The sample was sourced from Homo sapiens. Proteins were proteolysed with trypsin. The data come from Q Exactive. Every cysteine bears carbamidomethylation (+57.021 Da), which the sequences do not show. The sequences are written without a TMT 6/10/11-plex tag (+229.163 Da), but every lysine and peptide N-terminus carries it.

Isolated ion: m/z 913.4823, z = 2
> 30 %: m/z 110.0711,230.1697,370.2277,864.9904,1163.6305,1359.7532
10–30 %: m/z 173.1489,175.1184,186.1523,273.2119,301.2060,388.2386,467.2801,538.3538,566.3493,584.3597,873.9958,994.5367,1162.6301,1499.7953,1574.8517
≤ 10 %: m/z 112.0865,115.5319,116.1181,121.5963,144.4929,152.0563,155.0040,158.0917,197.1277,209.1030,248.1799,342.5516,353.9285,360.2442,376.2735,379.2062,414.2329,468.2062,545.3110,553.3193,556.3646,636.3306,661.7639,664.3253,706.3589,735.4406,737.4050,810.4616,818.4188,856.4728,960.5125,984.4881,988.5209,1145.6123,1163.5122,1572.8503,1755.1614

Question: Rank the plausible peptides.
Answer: AS[+79.9663]PVPAPSSGLHAAVR
Posterior probability: 0.99
Runners-up: nothing close

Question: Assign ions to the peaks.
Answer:
  370.23 b2-H3PO4
  230.17 intact tag
  110.07 H immonium
  301.21 b1
  1162.63 y12
  273.21 a1
  566.35 b4-H3PO4
  175.12 y1
  467.28 b3-H3PO4
  994.54 y10
  553.32 y5
  468.21 b2
  1145.61 y12-NH3
  636.33 a4
  664.33 b4
  112.09 R-NH3 immonium
  810.46 y8
  158.09 y1-NH3
  379.21 internal-GLHA

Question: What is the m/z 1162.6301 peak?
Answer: Identity of m/z 1162.6301: y12 - the last 12 residues (PAPSSGLHAAVR), charge 1+.

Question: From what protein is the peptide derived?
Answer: NHS-like protein 3 (NHSL3, Q9P206), residues 861 to 876.

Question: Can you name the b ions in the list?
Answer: b1, b2 and b4.

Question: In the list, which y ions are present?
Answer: y1, y5, y8, y10 and y12.